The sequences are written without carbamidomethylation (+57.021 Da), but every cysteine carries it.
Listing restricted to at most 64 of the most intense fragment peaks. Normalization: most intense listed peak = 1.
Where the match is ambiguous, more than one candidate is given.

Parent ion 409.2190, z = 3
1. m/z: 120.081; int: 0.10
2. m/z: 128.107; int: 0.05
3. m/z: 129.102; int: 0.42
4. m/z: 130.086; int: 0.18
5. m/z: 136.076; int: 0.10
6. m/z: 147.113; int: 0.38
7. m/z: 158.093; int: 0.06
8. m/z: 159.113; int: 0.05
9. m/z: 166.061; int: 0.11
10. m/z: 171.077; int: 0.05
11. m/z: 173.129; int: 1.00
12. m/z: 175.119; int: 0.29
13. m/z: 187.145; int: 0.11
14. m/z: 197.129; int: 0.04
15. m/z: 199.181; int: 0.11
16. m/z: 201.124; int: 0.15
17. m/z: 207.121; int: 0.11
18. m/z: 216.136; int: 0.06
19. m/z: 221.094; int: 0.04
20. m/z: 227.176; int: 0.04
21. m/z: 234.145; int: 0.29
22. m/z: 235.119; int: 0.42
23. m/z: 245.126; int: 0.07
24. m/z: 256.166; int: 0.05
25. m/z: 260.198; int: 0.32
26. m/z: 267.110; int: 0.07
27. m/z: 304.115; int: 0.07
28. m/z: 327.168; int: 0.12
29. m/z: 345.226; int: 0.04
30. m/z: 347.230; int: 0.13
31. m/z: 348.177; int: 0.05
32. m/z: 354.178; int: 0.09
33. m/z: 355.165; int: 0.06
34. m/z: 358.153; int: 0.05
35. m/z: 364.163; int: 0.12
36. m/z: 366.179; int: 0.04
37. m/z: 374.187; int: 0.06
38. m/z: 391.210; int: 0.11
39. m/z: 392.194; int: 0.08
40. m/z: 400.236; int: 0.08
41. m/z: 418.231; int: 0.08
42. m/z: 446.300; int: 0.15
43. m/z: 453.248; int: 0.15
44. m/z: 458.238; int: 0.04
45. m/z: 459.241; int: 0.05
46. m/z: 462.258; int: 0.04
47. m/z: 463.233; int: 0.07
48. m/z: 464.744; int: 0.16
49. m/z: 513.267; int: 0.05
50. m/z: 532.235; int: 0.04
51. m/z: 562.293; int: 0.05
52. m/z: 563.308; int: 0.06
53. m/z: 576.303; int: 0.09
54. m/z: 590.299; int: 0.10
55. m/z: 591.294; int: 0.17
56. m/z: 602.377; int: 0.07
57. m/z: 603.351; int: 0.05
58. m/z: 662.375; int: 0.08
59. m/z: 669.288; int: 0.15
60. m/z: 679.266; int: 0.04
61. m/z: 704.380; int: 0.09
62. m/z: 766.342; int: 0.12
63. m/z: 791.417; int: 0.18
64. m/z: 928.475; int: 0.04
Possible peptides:
#1 SLPHEVTSDIK (98%)
Modifications: none
Monoisotopic mass: 1224.6350 Da
Precursor mass error: +0.1 ppm
Matched intensity: 43%
Bonds covered: 8 of 10
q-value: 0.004
Taxon: Mus musculus
Cleavage: one end was not made by the enzyme
Stretches of unproven order: S1-L2, S8-D9
Fragment annotation:
1. m/z: 120.081; int: 0.10; label: ?
2. m/z: 128.107; int: 0.05; label: ?
3. m/z: 129.102; int: 0.42; label: y1-H2O
4. m/z: 130.086; int: 0.18; label: y1-NH3
5. m/z: 136.076; int: 0.10; label: ?
6. m/z: 147.113; int: 0.38; label: y1
7. m/z: 158.093; int: 0.06; label: ?
8. m/z: 159.113; int: 0.05; label: ?
9. m/z: 166.061; int: 0.11; label: ?
10. m/z: 171.077; int: 0.05; label: ?
11. m/z: 173.129; int: 1.00; label: a2
12. m/z: 175.119; int: 0.29; label: ?
13. m/z: 187.145; int: 0.11; label: ?
14. m/z: 197.129; int: 0.04; label: ?
15. m/z: 199.181; int: 0.11; label: ?
16. m/z: 201.124; int: 0.15; label: b2
17. m/z: 207.121; int: 0.11; label: ?
18. m/z: 216.136; int: 0.06; label: ?
19. m/z: 221.094; int: 0.04; label: ?
20. m/z: 227.176; int: 0.04; label: ?
21. m/z: 234.145; int: 0.29; label: ?
22. m/z: 235.119; int: 0.42; label: ?
23. m/z: 245.126; int: 0.07; label: ?
24. m/z: 256.166; int: 0.05; label: ?
25. m/z: 260.198; int: 0.32; label: y2
26. m/z: 267.110; int: 0.07; label: ?
27. m/z: 304.115; int: 0.07; label: int TSD
28. m/z: 327.168; int: 0.12; label: ?
29. m/z: 345.226; int: 0.04; label: ?
30. m/z: 347.230; int: 0.13; label: ?
31. m/z: 348.177; int: 0.05; label: ?
32. m/z: 354.178; int: 0.09; label: ?
33. m/z: 355.165; int: 0.06; label: ?
34. m/z: 358.153; int: 0.05; label: ?
35. m/z: 364.163; int: 0.12; label: int PHE
36. m/z: 366.179; int: 0.04; label: int HEV
37. m/z: 374.187; int: 0.06; label: ?
38. m/z: 391.210; int: 0.11; label: ?
39. m/z: 392.194; int: 0.08; label: ?
40. m/z: 400.236; int: 0.08; label: ?
41. m/z: 418.231; int: 0.08; label: ?
42. m/z: 446.300; int: 0.15; label: ?
43. m/z: 453.248; int: 0.15; label: ?
44. m/z: 458.238; int: 0.04; label: ?
45. m/z: 459.241; int: 0.05; label: ?
46. m/z: 462.258; int: 0.04; label: y4
47. m/z: 463.233; int: 0.07; label: int PHEV
48. m/z: 464.744; int: 0.16; label: y8++
49. m/z: 513.267; int: 0.05; label: y9++
50. m/z: 532.235; int: 0.04; label: ?
51. m/z: 562.293; int: 0.05; label: ?
52. m/z: 563.308; int: 0.06; label: y5
53. m/z: 576.303; int: 0.09; label: ?
54. m/z: 590.299; int: 0.10; label: ?
55. m/z: 591.294; int: 0.17; label: ?
56. m/z: 602.377; int: 0.07; label: ?
57. m/z: 603.351; int: 0.05; label: ?
58. m/z: 662.375; int: 0.08; label: y6
59. m/z: 669.288; int: 0.15; label: ?
60. m/z: 679.266; int: 0.04; label: ?
61. m/z: 704.380; int: 0.09; label: ?
62. m/z: 766.342; int: 0.12; label: ?
63. m/z: 791.417; int: 0.18; label: y7
64. m/z: 928.475; int: 0.04; label: y8

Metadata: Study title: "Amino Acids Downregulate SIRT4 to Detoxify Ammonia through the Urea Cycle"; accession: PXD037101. Sample source (organism): Mus musculus. Recorded for this sample: material: liver; extract: carbamyl-lysine peptide immunoenrichment. Digested with trypsin. The spectra come from Orbitrap Fusion Lumos, and fragmentation was by HCD.